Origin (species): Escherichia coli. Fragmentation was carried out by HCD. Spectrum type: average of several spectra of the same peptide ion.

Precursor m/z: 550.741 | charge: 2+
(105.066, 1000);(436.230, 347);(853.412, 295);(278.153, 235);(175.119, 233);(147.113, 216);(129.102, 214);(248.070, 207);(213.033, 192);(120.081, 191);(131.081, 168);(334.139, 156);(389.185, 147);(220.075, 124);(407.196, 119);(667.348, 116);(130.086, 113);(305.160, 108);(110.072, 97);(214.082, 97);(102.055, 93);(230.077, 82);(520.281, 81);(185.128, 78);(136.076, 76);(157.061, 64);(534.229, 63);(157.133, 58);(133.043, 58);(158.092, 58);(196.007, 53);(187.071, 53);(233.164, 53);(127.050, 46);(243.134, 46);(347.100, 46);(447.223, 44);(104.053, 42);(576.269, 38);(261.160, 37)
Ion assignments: 147.113 (y1) | 278.153 (y2) | 407.196 (y3) | 520.281 (y4) | 667.348 (y5) | 853.412 (y7) | 248.070 (b2) | 129.102 (y1-H2O) | 130.086 (y1-NH3) | 389.185 (y3-H2O) | 220.075 (a2) | 334.139 (GEF internal) | 347.100 (C[+57.0215]GE internal) | 447.223 (GEFI internal) | 102.055 (imm E) | 104.053 (imm M) | 120.081 (imm F) | 133.043 (imm C(cam))
First choice: SC[+57.0215]GEFIEMK
Est. probability: 0.99
Intensity explained: 45%
Source protein: Uncharacterized protein YfgJ (yfgJ, P76575)
Protein positions: 23-31